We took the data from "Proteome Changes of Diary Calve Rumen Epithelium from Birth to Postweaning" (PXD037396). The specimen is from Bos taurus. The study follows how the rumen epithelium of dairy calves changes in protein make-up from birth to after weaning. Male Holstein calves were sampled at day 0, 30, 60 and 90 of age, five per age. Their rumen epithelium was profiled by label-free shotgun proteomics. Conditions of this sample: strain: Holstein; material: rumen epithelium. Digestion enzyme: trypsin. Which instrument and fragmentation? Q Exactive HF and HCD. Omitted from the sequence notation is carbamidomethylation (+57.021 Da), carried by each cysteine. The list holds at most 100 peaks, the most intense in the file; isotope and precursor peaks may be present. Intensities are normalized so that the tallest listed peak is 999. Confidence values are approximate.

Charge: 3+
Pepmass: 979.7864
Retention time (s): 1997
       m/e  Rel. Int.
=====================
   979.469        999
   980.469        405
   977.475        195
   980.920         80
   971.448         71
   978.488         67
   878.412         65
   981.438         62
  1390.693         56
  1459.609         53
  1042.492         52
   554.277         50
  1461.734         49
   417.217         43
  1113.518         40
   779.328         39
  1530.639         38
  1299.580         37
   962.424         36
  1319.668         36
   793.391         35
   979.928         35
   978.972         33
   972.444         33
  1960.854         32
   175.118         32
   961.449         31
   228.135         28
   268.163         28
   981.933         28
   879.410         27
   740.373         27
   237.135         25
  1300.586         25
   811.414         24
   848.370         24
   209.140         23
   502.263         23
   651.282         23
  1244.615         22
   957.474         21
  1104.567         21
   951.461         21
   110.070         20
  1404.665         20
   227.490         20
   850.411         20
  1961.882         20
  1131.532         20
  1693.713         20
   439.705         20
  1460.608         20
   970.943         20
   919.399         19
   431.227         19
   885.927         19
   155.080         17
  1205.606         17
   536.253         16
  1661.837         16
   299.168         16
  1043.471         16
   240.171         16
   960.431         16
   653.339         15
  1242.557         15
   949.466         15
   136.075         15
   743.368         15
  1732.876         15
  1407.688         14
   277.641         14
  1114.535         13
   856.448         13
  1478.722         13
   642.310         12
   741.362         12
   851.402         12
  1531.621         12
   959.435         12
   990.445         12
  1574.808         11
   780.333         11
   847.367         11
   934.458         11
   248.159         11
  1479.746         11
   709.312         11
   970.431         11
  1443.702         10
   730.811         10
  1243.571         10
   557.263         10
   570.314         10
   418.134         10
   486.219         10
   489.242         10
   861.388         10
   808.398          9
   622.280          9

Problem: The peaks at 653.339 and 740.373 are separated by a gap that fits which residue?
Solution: That is a gap of 87.034, so it matches serine (S) (residue mass 87.032).

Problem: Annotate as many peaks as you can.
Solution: 110.07 (H immonium); 136.08 (Y immonium); 155.08 (internal-PG); 175.12 (y1); 209.14 (a2); 228.14 (internal-QV); 237.14 (b2); 268.16 (internal-PGL); 277.64 (y5++); 417.22 (y4); 418.13 (internal-ACGE); 431.23 (internal-PGLY); 439.71 (b8++); 486.22 (y9++); 489.24 (b9++); 502.26 (internal-PGLYA); 536.25 (b5); 554.28 (y5); 557.26 (y11++); 651.28 (b6); 653.34 (y6); 740.37 (y7); 779.33 (b7); 780.33 (b7 isotope); 793.39 (y8-H2O); 811.41 (y8); 847.37 (y16++); 850.41 (a8); 861.39 (b8-NH3); 878.41 (b8); 879.41 (b8 isotope); 960.43 (b9-NH3); 971.45 (y9); 972.44 (y9 isotope); 977.48 (b9); 1042.49 (y10); 1113.52 (y11); 1131.53 (b11); 1242.56 (y12); 1243.57 (y12 isotope); 1244.62 (b12); 1299.58 (y13); 1300.59 (y13 isotope); 1390.69 (b13-NH3); 1407.69 (b13); 1459.61 (y14); 1460.61 (y14 isotope); 1461.73 (b14-NH3); 1478.72 (b14); 1530.64 (y15); 1693.71 (y16); 1960.85 (y19)

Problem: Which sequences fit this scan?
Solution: HVNGQDQVVPGLYACGEAACASVHGANR
Match confidence: very strong